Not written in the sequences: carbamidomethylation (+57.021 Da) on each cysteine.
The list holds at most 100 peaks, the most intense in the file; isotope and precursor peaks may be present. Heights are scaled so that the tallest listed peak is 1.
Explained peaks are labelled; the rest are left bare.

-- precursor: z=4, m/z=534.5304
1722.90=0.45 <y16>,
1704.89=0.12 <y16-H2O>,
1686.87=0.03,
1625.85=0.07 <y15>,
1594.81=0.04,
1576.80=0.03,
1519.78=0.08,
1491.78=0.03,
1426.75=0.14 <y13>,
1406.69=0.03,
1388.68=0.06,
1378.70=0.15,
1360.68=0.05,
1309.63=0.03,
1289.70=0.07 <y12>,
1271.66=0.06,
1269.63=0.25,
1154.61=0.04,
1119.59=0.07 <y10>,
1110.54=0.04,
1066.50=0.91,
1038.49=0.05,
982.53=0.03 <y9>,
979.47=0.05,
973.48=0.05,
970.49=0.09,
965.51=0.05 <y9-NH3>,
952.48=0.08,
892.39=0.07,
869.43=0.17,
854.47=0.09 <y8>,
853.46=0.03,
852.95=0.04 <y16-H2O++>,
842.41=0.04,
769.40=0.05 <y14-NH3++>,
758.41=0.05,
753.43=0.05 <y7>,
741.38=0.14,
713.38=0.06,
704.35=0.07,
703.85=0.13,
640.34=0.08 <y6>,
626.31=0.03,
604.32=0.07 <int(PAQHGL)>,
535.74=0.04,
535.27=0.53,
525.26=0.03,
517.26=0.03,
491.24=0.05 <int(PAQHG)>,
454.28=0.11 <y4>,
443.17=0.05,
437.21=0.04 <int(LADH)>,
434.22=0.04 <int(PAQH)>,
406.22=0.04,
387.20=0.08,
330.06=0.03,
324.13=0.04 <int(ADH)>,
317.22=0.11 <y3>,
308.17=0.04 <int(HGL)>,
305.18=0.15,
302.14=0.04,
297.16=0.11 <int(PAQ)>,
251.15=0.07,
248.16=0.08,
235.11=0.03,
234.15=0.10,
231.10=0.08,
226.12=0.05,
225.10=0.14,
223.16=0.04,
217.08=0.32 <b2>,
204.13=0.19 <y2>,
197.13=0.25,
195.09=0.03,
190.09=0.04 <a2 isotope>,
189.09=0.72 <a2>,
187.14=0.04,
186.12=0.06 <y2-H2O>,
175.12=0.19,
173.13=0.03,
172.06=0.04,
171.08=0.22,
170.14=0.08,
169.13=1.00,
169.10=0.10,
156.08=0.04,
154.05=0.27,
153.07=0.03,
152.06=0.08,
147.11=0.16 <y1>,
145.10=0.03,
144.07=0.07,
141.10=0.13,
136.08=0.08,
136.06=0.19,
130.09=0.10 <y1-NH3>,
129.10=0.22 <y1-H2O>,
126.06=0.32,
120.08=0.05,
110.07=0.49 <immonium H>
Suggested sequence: SEPVPAQHGLHQTLADHIGK, probability 99%
Mods: none
Elemental formula: C93H147N29O29
Monoisotopic mass: 2134.0919 Da
Mass error: +0.3 ppm
Stretches of unproven order: S1-E2, P3-V4, A6-Q7, G9-L10, A15-D16

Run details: Species in the dataset: Spodoptera frugiperda and Trichoplusia ni. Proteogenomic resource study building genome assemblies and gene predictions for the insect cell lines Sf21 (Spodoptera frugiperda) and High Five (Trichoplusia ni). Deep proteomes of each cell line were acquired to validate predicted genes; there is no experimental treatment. The sample: strain: Sf21; material: cells; extract: tryptic peptides, high pH reversed-phase prefractionated; method: MaxQuant Andromeda peak list, HCD FTMS. Proteins were proteolysed with trypsin. The software merged each recognised isotope cluster into one peak at charge 1.